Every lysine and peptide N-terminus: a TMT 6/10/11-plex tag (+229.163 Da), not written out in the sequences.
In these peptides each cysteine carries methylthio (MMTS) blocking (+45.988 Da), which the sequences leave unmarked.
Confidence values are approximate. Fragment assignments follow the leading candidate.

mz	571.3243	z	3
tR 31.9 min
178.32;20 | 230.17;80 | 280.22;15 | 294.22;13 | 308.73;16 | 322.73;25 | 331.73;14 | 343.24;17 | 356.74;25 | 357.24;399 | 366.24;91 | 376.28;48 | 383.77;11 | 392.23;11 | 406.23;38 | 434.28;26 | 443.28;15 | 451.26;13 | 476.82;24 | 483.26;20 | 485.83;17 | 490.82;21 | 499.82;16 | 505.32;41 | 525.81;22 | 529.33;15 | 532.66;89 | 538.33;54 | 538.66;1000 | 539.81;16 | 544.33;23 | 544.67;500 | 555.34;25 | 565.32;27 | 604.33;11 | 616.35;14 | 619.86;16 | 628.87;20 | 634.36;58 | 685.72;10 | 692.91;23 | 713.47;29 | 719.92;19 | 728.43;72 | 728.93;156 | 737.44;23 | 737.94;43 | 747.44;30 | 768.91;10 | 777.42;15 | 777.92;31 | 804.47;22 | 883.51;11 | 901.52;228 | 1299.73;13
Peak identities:
ion	m/z
y_1	376.28
y_2	505.32
y_3	634.36
y_4	747.44
y_5	804.47
y_6	901.52
y_6²⁺	451.26
b_1²⁺	294.22
b_2²⁺	322.73
b_3²⁺	406.23
b_5²⁺	483.26
b_6²⁺	539.81
b_7²⁺	604.33
y_3-H2O	616.35
y_6-H2O	883.51
b_3-H3PO4	713.47
b_3-H3PO4²⁺	357.24
b_5-H3PO4²⁺	434.28
b_6-H3PO4²⁺	490.82
b_7-H3PO4²⁺	555.34
b_8-H3PO4²⁺	619.86
p-H3PO4³⁺	538.66
p-H2O³⁺	565.32
tag ion	230.17
Peptide matches:
  KGS(+79.97)PGLEEK [very high, 99%]
Formula: C64[13C]12H130N14[15N]3O24P
Calculated monoisotopic mass: 1710.9526 Da
Precursor error: -0.9 ppm
Share of listed intensity explained: 61%
Bond coverage: 8 of 8
Source protein: Docking protein 2 (Dok2, O70469)
Location: 122-130
Taxon: Mus musculus
Stretches of unproven order: none

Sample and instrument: The biological material was derived from Mus musculus. Conditions of this sample: strain: C57BL/6J; material: quadriceps muscle; extract: TiO2 phosphopeptide enrichment (acetyl-lysine flow-through); sex: female; mixed groups: young, aged, aged + Corylin, pooled reference. Proteins were proteolysed with trypsin. Acquisition was done on Orbitrap Fusion Lumos.